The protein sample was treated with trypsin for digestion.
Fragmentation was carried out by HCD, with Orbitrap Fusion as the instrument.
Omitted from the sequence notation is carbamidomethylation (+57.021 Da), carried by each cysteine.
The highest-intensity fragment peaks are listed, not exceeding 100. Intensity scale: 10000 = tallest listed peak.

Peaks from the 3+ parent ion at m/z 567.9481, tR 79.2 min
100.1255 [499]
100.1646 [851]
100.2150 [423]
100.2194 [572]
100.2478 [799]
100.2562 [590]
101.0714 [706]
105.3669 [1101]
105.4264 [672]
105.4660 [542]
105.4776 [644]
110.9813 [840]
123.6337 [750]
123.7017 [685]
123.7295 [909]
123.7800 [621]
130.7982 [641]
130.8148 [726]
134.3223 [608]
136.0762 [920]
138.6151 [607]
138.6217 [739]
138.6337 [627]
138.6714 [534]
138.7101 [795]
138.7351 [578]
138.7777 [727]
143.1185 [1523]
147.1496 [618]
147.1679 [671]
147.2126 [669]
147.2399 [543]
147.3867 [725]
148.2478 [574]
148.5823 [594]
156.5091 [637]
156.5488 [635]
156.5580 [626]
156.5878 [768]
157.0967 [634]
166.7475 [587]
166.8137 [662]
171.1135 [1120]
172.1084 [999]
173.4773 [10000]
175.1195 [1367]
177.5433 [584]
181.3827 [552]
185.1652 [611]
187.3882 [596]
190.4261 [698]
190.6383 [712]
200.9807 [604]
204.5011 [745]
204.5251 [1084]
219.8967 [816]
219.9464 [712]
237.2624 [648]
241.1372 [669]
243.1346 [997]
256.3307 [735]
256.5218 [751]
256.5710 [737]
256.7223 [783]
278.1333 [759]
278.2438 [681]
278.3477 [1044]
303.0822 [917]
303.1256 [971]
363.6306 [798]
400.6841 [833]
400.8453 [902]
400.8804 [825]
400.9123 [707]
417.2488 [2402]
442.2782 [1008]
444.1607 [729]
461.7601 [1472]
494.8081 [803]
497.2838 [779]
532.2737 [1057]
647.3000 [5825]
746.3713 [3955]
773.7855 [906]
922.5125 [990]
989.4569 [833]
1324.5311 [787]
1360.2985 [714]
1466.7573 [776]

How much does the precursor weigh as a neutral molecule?
1700.822 Da, found by subtracting 1.00728 from the m/z and multiplying the difference by 3.

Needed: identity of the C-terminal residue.
It is arginine (R).

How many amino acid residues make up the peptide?
Number of residues: 15.

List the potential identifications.
GLIETAQNEVDDIER
Chance of being right: 0.99
Close rivals: none

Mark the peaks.
Imm-Q 101.07, a2 143.12, b2 171.11, y1 175.12, y3 417.25, y4 532.27, y5 647.30, y6 746.37, y8 989.46

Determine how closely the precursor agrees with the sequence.
m/z (calc) = 567.9478; error = +0.4 ppm.